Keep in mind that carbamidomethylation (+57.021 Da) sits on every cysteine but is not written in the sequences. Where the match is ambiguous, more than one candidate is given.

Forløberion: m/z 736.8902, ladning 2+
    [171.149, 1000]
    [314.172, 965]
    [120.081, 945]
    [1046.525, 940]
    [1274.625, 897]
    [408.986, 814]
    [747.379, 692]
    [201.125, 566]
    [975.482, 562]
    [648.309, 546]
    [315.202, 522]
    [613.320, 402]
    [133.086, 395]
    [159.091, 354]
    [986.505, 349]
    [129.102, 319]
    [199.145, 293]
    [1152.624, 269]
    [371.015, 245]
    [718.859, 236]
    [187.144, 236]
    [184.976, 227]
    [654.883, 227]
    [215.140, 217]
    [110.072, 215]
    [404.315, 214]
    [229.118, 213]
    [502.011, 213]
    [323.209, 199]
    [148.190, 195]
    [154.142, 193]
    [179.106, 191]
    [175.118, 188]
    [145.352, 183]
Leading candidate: VVDLADIVANNW(+15.99)K
Chance of being right: 70%
Observed mass: 1471.766 Da
Fragment ions: y1-18 at 129.102; imm. W at 159.091; a2 at 171.149; b2 at 199.145; DL-28 internal at 201.125; DL internal at 229.118; b3 at 314.172; b6 at 613.320; y5 at 648.309; y6 at 747.379; y8 at 975.482; y9 at 1046.525; y11 at 1274.625

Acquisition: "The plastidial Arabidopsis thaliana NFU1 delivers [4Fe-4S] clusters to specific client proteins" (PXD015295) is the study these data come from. The sample was obtained from Arabidopsis thaliana. The study examines which chloroplast iron-sulfur proteins receive [4Fe-4S] clusters from the Arabidopsis transfer protein NFU1. Sample conditions: material: seedlings; time: 14 days; extract: anti-GFP co-immunoprecipitate. The digesting enzyme was trypsin. Spectra were acquired on Q Exactive. These are deconvoluted peaks, so an ion of higher charge, the precursor included, can appear at its 1+ m/z.